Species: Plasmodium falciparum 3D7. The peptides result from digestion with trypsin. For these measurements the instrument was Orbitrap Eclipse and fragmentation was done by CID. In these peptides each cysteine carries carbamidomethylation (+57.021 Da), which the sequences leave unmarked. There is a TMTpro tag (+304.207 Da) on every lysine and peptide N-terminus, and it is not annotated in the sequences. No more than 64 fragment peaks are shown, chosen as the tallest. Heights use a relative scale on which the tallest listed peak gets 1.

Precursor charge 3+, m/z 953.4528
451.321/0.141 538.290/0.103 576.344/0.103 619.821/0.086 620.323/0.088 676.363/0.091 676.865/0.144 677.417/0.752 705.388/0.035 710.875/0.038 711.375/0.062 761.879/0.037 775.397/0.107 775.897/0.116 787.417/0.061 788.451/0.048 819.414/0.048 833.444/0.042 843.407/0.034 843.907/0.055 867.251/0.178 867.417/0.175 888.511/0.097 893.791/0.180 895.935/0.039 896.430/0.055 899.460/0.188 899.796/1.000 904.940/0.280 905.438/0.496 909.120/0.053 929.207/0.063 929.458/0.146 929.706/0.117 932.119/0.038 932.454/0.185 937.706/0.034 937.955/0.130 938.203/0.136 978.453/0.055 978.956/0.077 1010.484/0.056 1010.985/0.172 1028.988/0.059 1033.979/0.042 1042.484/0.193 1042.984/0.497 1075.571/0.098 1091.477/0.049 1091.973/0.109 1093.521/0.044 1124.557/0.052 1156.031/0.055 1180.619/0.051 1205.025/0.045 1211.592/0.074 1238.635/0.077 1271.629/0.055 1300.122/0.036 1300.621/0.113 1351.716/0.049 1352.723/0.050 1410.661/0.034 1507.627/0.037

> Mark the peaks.
451.321 [y_1 +K], 677.417 [y_3 +PE], 1124.557 [y_7], 1211.592 [y_8 +S], 1507.627 [y_10 +S[Phospho]E], 576.344 [b_2 +RD], 705.388 [b_3 +E], 833.444 [b_4 +Q], 1075.571 [b_6 +IE], 538.290 [b_6²⁺], 1238.635 [b_7 +Y], 619.821 [b_7²⁺], 1351.716 [b_8 +I], 676.363 [b_8²⁺], 1091.477 [b_15²⁺], 788.451 [y_4-NH3], 888.511 [y_5-CH4SO], 761.879 [y_11-H3PO4²⁺], 843.407 [y_12-H3PO4²⁺], 710.875 [b_9-H3PO4²⁺], 775.397 [b_10-H3PO4²⁺], 904.940 [b_13-H3PO4²⁺], 978.453 [b_14-H3PO4²⁺], 1042.484 [b_15-H3PO4²⁺], 932.119 [precursor-CH4SO³⁺], 620.323 [b_7²⁺ M+1], 676.865 [b_8²⁺ M+1], 711.375 [b_9-H3PO4²⁺ M+1], 775.897 [b_10-H3PO4²⁺ M+1], 843.907 [y_12-H3PO4²⁺ M+1], 905.438 [b_13-H3PO4²⁺ M+1], 978.956 [b_14-H3PO4²⁺ M+1], 1091.973 [b_15²⁺ M+1], 1352.723 [b_8 M+1]

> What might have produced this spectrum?
RDEQIEYIS[Phospho]ESGDM[Oxidation]QPEK
Probability correct: 0.99

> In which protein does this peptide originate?
Uncharacterized protein (PF3D7_1237900, Q8I544), residues 342 to 359.

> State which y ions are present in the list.
y1, y3, y7, y8 and y10.

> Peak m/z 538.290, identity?
m/z 538.290 is assigned as b_6²⁺, that is, the first 6 residues (RDEQIE), charge 2+.

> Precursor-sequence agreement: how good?
The mass error is +1.0 ppm, as the calculated m/z is 953.4519.